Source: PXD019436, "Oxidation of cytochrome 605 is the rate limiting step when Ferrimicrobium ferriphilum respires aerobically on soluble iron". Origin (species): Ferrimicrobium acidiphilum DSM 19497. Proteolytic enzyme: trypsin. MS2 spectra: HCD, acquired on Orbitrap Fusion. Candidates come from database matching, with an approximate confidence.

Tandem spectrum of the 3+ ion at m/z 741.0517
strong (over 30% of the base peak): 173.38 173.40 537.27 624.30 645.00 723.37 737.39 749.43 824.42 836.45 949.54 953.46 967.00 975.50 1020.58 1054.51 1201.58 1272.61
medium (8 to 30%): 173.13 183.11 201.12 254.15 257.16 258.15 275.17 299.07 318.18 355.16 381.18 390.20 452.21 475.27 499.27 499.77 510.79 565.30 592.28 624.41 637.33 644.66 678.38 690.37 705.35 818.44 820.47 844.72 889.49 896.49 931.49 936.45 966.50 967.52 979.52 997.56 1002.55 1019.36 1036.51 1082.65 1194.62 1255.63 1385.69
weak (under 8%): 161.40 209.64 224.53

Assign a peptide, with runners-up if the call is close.
LSAPPADALLAFTESLSFDQK (confidence 99%)

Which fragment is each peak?
824.42 y7; 624.30 y5; 1054.51 y9; 953.46 y8; 836.45 b9; 1201.58 y10; 723.37 b8; 737.39 y6; 975.50 y18++; 1272.61 y11; 949.54 b10; 537.27 y4; 967.00 y18-H2O++ iso1; 1020.58 b11; 254.15 b3-H2O; 275.17 y2; 565.30 int. PPADAL; 818.44 b9-H2O; 381.18 int. PPAD; 390.20 y3; 966.50 y18-H2O++; 183.11 b2-H2O; 705.35 b8-H2O; 1385.69 y12; 258.15 y2-NH3; 201.12 b2; 452.21 int. PPADA; 173.13 a2; 592.28 y10-H2O++; 355.16 int. PADA

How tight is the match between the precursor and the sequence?
Theory gives m/z 741.0511; the error is then +0.8 ppm.

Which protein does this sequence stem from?
Argininosuccinate lyase (argH, A0A0D8FQB4), residues 8 to 28.

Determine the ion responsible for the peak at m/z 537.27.
The peak at m/z 537.27 is y4: the last 4 residues (FDQK), charge 1+.

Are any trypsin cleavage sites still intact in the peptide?
No missed cleavages.